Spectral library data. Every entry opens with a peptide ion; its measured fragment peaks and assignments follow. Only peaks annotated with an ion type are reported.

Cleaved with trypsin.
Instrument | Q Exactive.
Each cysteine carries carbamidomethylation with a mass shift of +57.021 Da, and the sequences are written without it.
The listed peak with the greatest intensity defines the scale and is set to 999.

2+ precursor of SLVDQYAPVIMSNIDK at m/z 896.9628
129.102	35	y1-H2O+
136.076	46	immonium Y
147.113	46	y1+
169.134	75	PV-CO internal
173.129	782	a2+
197.129	107	PV internal
201.123	951	b2+
202.082	41	SN internal
215.103	117	VD internal
244.093	319	DQ internal
262.140	133	y2+
264.135	32	QY-CO internal
282.181	71	b3-H2O+
292.129	62	QY internal
300.192	169	b3+
310.213	140	PVI internal
328.187	36	LVD internal
343.161	198	VDQ internal
363.166	42	QYA internal
381.250	34	APVI internal
397.209	43	b4-H2O+
407.157	128	DQY internal
415.219	108	b4+
441.252	60	PVIM internal
446.207	39	IMSN internal
478.194	85	DQYA internal
489.267	112	y4+
525.267	63	b5-H2O+
528.285	47	PVIMS internal
543.278	50	b5+
576.299	250	y5+
642.329	71	PVIMSN internal
688.331	49	b6-H2O+
690.314	35	y6-NH3+
706.341	56	b6+
707.340	318	y6+
759.369	43	b7-H2O+
820.424	189	y7+
999.527	41	y9-NH3+
1016.545	999	y9+
1087.583	437	y10+
1250.646	263	y11+
1361.680	55	y12-NH3+
1378.701	37	y12+
1493.730	109	y13+
1494.732	118	y13+ isotope
Conf.: very strong, 99%

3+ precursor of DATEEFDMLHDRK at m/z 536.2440
120.081	241	immonium F
129.102	109	y1-H2O+
130.086	44	y1-NH3+
147.113	70	y1+
159.076	999	a2+
169.061	25	b2-H2O+
187.071	326	b2+
203.103	242	TE-CO internal
213.087	117	TE-H2O internal
231.098	288	TE internal
241.082	80	EE-H2O internal
251.150	27	LH internal
253.093	28	HD internal
259.092	61	EE internal
263.102	59	FD internal
270.109	68	b3-H2O+
288.119	35	b3+
303.214	230	y2+
360.140	72	TEE internal
374.135	58	EFD-H2O internal
392.145	47	EFD internal
394.143	39	FDM internal
400.215	38	y6++
418.241	144	y3+
531.263	30	y8++
538.273	30	y4-NH3+
555.300	364	y4+
668.384	151	y5+
799.424	159	y6+
914.452	164	y7+
1061.521	91	y8+
1190.563	54	y9+
Conf.: very strong, 99%